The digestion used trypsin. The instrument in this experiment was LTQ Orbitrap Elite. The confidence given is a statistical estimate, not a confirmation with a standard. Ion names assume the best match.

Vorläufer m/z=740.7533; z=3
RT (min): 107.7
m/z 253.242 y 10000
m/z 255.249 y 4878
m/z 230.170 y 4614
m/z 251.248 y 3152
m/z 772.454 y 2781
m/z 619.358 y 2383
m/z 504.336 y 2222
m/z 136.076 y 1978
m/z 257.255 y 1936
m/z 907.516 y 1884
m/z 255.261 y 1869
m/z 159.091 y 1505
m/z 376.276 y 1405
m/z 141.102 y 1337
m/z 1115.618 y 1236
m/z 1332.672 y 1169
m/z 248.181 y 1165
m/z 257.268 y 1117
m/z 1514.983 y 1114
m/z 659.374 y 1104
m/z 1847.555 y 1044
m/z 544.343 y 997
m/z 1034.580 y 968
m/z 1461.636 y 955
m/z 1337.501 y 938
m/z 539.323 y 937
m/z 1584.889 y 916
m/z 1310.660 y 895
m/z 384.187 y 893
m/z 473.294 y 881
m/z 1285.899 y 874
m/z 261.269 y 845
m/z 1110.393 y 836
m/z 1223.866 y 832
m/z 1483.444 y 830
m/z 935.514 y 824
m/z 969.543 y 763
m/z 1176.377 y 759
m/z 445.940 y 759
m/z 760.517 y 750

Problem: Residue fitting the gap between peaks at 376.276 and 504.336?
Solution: The observed gap, 128.060, agrees with the residue mass of glutamine (Q), 128.059.

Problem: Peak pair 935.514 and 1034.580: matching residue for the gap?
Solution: The residue mass of valine (V) is 99.068, which matches the gap of 99.066.

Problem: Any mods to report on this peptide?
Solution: Yes, namely a TMT 6/10/11-plex tag on K3 and a TMT 6/10/11-plex tag on K15.

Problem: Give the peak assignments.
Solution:
ion	m/z
y1	376.276
y2	504.336
y3	619.358
y8	1115.618
b4	772.454
b5	935.514
b6	1034.580
a5	907.516
int(PTAN)	384.187
Y immonium	136.076
W immonium	159.091
intact tag	230.170

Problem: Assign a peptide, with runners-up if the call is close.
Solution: {"IWK[+229.1629]DYVAPTANLDQK[+229.1629]": 0.99}

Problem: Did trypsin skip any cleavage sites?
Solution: The enzyme failed to cut after K3, giving a count of 1.

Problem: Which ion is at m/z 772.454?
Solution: m/z 772.454 is due to b4, that is, the first 4 residues (IWKD), charge 1+.